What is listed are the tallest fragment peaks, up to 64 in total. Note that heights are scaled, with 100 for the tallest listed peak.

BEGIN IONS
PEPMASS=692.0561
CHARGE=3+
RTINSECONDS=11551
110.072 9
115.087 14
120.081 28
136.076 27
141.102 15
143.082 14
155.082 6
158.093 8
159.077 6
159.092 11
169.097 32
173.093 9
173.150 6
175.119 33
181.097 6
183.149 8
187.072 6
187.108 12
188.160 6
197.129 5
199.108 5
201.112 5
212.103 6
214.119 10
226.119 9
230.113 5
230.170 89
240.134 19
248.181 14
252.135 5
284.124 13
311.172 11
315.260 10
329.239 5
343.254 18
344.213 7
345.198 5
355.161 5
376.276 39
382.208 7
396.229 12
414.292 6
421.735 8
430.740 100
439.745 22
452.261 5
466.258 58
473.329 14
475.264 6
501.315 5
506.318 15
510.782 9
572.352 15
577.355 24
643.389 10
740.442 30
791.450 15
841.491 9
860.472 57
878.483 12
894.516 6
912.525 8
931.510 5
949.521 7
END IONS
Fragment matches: 175.119 (y1); 501.315 (y5); 572.352 (y6); 643.389 (y7); 740.442 (y8); 841.491 (y9); 912.525 (y10); 343.254 (b1); 506.318 (b2); 577.355 (b3); 791.450 (b5); 878.483 (b6); 949.521 (b7); 158.093 (y1-NH3); 894.516 (y10-H2O); 860.472 (b6-H2O); 931.510 (b7-H2O); 315.260 (a1); 212.103 (internal SAA-H2O); 214.119 (internal AAA); 230.113 (internal SAA); 240.134 (internal PAA); 311.172 (internal PAAA); 382.208 (internal PAAAA); 136.076 (imm. Y); 230.170 (intact tag)
Assignment: (tmt)-LYADVSAAAAATPAAAAALR (confidence 99%)
Mods: a TMT 6/10/11-plex tag on the N-terminus
Chemical formula: C89[13C]4H153N24[15N]O28
Matched intensity: 46%
Bond coverage: 13 of 19
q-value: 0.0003
Protein match: Uncharacterized protein (EHUX00137_LOCUS21779, A0A7S3WGF9)
Location: 544-563
Species: Emiliania huxleyi
Measured neutral mass: 2073.146 Da
Stretches of unproven order: D4-V5, A16-L19

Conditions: Sample source (organism): Emiliania huxleyi. The protein sample was treated with trypsin for digestion. How were the spectra acquired? On Q Exactive HF, using HCD.